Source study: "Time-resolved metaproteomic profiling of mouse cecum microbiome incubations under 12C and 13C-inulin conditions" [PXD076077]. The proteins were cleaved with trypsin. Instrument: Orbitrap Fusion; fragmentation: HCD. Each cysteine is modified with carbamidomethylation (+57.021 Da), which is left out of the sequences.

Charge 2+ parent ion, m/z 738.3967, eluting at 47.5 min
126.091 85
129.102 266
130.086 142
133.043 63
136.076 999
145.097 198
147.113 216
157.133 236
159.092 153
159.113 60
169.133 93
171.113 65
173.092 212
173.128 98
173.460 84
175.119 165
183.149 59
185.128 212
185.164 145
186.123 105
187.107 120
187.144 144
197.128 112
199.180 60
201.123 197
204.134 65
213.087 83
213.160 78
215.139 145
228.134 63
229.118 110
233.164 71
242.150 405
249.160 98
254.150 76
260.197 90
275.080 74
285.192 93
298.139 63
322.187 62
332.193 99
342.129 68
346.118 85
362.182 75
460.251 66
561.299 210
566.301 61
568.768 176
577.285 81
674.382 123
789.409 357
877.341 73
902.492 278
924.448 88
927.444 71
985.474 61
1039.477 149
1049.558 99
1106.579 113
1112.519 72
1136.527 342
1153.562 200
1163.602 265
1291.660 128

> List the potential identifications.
{"LAGAGGFIDITQNAK": "confident"}

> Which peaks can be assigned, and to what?
129.10 = y1-H2O; 130.09 = y1-NH3; 147.11 = y1; 157.13 = a2; 185.13 = b2; 201.12 = y2-NH3; 242.15 = b3; 332.19 = y3; 460.25 = y4; 561.30 = y5; 674.38 = y6; 789.41 = y7; 902.49 = y8; 1049.56 = y9; 1106.58 = y10; 1163.60 = y11; 1291.66 = y13